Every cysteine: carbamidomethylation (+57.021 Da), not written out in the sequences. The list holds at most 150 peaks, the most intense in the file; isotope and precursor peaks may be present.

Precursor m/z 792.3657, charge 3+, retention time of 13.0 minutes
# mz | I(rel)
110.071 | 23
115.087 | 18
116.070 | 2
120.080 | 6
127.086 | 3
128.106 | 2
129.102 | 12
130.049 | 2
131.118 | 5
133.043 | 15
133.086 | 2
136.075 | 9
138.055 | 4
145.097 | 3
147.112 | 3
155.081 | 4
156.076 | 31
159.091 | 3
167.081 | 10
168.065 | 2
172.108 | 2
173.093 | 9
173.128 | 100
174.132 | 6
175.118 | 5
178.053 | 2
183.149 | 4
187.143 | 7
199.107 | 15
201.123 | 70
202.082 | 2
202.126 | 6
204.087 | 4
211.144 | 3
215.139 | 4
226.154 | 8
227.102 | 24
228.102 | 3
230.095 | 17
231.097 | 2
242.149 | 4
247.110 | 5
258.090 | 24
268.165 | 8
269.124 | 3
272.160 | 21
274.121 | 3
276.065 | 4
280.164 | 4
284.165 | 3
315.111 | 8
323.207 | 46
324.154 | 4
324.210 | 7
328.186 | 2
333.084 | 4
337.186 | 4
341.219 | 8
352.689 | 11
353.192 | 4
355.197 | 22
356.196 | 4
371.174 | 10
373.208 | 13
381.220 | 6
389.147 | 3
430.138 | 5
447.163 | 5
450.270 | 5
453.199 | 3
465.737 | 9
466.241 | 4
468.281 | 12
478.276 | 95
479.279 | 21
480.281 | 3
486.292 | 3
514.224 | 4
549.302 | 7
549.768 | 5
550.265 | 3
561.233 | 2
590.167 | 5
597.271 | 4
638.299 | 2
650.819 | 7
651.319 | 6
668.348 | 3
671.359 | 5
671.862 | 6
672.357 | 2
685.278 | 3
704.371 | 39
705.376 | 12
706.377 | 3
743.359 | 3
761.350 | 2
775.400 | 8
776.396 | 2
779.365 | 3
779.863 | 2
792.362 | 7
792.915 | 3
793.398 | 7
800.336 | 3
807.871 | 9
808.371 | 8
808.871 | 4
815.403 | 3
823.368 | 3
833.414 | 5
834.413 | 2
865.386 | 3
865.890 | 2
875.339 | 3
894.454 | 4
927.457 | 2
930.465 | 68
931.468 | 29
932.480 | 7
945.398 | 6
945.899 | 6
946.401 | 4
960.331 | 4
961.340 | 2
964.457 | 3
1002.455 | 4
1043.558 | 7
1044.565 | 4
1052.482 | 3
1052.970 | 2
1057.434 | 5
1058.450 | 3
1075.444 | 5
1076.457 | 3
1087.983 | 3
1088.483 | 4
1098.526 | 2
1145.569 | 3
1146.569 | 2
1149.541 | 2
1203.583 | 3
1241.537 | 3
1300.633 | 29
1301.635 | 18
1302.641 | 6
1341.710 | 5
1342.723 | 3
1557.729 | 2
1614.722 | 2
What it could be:
1) SLATLCDGPCPCLPEPEPPKH 99%
Modified residues: only the fixed ones
Calculated mass: 2374.0756 Da
Matched intensity: 79%
Bonds covered: 16 of 20
Protein: Testican-1 (SPOCK1, Q08629)
Observed mass: 2374.075 Da
Order not shown by the fragments: S1-L2, P9-C10, P16-E17, P19-K20
Ions assigned:
m/z 173.128: a2
m/z 478.276: y4
m/z 201.123: b2
m/z 930.465: y8
m/z 323.207: int. PPK
m/z 704.371: y6
m/z 156.076: y1
m/z 1300.633: y11
m/z 931.468: y8 isotope
m/z 258.090: int. PC
m/z 227.102: int. PE
m/z 110.071: H immonium
m/z 355.197: b4-H2O
m/z 479.279: y4 isotope
m/z 272.160: b3
m/z 1301.635: y11 isotope
m/z 230.095: int. PC-CO
m/z 133.043: C(cam) immonium
m/z 199.107: int. PE-CO
m/z 373.208: b4
m/z 468.281: b5-H2O
m/z 705.376: y6 isotope
m/z 352.689: y6++
m/z 371.174: int. PCL
m/z 807.871: y14++
m/z 465.737: y8++
m/z 173.093: int. AT
m/z 808.371: y14++ isotope
m/z 226.154: int. PK
m/z 315.111: int. GPC
m/z 1043.558: y9
m/z 932.480: y8 2nd isotope
m/z 650.819: y11++
m/z 549.302: int. PEPPK
m/z 187.143: int. TL-CO
m/z 792.362: precursor+++
m/z 324.210: int. PPK isotope
m/z 174.132: a2 isotope
m/z 1302.641: y11 2nd isotope
m/z 381.220: y3
m/z 202.126: b2 isotope
m/z 651.319: y11++ isotope
m/z 945.899: y16++ isotope
m/z 945.398: y16++
m/z 1057.434: b10-H2O
m/z 1075.444: b10
m/z 833.414: y7
m/z 430.138: int. CDGP
m/z 1088.483: y19++ isotope
m/z 324.154: int. PEP
m/z 353.192: y6++ isotope
m/z 276.065: int. CD
m/z 155.081: int. GP
m/z 333.084: int. CDG
m/z 356.196: b4-H2O isotope
m/z 1044.565: y9 isotope
m/z 466.241: y8++ isotope
m/z 597.271: int. PCLPE
m/z 946.401: y16++ 2nd isotope
m/z 183.149: int. LP-CO
m/z 215.139: int. TL
m/z 808.871: y14++ 2nd isotope
m/z 779.365: y13++
m/z 486.292: b5
m/z 145.097: int. AT-CO
m/z 274.121: int. LC
m/z 453.199: int. PEPE
m/z 211.144: int. LP
m/z 127.086: int. GP-CO
m/z 865.386: y15++
m/z 815.403: y7-H2O
m/z 1087.983: y19++
m/z 480.281: y4 2nd isotope
m/z 706.377: y6 2nd isotope
m/z 389.147: int. LCD
m/z 1203.583: y10
m/z 761.350: b7
m/z 779.863: y13++ isotope
m/z 865.890: y15++ isotope
m/z 834.413: y7 isotope
m/z 231.097: int. PC-CO isotope

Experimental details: Taxon: Homo sapiens. The experiment used HCD for fragmentation.